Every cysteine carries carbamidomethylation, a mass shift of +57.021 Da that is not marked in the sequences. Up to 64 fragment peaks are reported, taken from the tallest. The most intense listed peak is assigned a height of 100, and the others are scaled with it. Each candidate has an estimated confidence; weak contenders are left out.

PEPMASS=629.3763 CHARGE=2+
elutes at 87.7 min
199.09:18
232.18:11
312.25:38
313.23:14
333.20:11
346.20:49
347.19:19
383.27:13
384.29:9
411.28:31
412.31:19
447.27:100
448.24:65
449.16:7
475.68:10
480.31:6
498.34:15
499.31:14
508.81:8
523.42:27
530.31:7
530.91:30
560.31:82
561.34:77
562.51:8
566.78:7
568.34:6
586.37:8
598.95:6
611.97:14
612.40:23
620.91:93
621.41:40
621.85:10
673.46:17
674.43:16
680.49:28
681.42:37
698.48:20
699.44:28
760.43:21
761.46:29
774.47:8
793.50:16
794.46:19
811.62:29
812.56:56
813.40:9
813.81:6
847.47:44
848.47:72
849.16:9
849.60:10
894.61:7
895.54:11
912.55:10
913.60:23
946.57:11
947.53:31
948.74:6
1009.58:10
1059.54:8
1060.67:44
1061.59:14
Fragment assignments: y4 (447.27), y5 (560.31), y3 (346.20), y8 (847.47), b3 (312.25), b4 (411.28), b8 (811.62), b7-H2O (680.49), y7 (760.43), b7 (698.48), b2 (199.09), y6 (673.46), b8-H2O (793.50), b5 (498.34), a4 (383.27), y9 (946.57), y2 (232.18), b10-NH3 (1009.58), b9 (912.55), y10 (1059.54), b9-H2O (894.61), y10^2 (530.31), b6-NH3 (568.34), b5-H2O (480.31)
Suggested sequence: VVLVSSILTNGR
ID confidence: 0.99
Alternative assignments: none close
PTMs: none
Matched intensity: 39%
Cleavages seen: 9 of 11
Taxon: Prymnesium parvum
Observed mass: 1256.738 Da

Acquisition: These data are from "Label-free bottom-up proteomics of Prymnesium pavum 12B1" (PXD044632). The material is from Prymnesium parvum. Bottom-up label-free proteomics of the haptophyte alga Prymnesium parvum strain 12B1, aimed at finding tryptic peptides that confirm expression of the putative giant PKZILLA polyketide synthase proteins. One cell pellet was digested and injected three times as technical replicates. Recorded for this sample: strain: 12B1; material: lyophilized cell pellet; extract: tryptic peptides (urea/SDS lysate). Proteolysis was carried out with trypsin. The instrument in this experiment was Orbitrap Fusion; ions were fragmented by CID. Expect fragment mass errors of up to 0.5 m/z.